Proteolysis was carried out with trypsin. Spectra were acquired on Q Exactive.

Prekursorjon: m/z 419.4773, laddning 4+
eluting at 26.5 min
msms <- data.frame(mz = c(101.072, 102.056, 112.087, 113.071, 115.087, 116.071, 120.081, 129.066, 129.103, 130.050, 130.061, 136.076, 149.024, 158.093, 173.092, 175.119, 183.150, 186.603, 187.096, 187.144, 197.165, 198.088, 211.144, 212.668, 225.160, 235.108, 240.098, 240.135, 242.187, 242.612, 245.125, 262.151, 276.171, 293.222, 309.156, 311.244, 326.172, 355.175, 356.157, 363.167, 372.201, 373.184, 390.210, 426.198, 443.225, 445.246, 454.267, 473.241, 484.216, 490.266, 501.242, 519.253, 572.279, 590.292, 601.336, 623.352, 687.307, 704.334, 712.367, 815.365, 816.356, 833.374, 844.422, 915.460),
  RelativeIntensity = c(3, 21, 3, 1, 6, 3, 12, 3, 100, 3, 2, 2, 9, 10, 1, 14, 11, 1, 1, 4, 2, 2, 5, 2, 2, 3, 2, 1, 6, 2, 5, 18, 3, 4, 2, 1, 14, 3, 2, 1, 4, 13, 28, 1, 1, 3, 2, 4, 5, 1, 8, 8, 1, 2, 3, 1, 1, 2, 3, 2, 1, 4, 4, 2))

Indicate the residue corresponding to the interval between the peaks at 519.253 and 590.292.
The residue matching the gap of 71.039 is alanine (A), residue mass 71.037.

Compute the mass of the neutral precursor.
Evaluating 4 × (m/z − 1.00728) gives 1673.880 Da.

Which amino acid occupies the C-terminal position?
It is arginine (R).

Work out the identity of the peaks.
175.119 [y1], 262.151 [y2], 390.210 [y3], 519.253 [y4], 590.292 [y5], 704.334 [y6], 833.374 [y7], 242.187 [b2], 158.093 [y1-NH3], 245.125 [y2-NH3], 372.201 [y3-H2O], 373.184 [y3-NH3], 186.603 [y3-H2O++], 187.096 [y3-NH3++], 501.242 [y4-H2O], 572.279 [y5-H2O], 687.307 [y6-NH3], 815.365 [y7-H2O], 816.356 [y7-NH3], 225.160 [b2-NH3], 311.244 [a3], 326.172 [int(PLD)], 443.225 [int(KENA)], 454.267 [int(KPLD)], 473.241 [int(PLDF)], 601.336 [int(PLDFK)], 101.072 [immonium Q], 102.056 [immonium E], 112.087 [immonium R-NH3], 120.081 [immonium F]

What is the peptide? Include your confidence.
1) LKPLDFKENAEQSR: 98%

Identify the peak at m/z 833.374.
The ion observed at m/z 833.374 is y7. It represents the last 7 residues (ENAEQSR), charge 1+.

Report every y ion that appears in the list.
y1, y2, y3, y4, y5, y6 and y7.

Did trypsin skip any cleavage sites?
n = 1; after K7.

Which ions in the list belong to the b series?
b2.